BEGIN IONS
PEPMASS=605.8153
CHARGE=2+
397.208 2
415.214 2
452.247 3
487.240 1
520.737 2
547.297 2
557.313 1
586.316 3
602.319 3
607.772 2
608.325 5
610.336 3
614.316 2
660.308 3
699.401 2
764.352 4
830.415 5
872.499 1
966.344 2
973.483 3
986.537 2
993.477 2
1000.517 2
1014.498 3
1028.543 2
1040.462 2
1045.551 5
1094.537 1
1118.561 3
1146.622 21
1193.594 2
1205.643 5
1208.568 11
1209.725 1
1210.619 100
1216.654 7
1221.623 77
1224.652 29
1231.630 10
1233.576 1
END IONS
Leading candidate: RM[+15.9949]ENLVAYAK
Probability correct: 90%
Modifications: oxidation on M2 | Monoisotopic mass: 1209.6176 Da | Error: -1.3 ppm | Backbone bonds with an ion: 4 of 9 | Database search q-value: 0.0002 | Neutral mass: 1209.616 Da
What each peak is:
  452.247 y4
  660.308 b5
  830.415 b7
  993.477 b8
  1000.517 b9-CH4SO
  1210.619 precursor

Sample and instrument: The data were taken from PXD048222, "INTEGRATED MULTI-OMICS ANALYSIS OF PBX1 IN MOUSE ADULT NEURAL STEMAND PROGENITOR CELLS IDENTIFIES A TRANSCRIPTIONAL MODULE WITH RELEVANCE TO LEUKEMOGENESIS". This one is from Mus musculus. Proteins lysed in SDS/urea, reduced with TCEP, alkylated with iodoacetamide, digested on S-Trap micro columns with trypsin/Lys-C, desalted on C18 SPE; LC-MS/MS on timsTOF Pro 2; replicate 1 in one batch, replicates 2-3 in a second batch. Enzyme: trypsin. Mass spectrometer used: timsTOF Pro 2. Peaks come from MaxQuant's processed lists, in which most multiply charged fragments are given as 1+.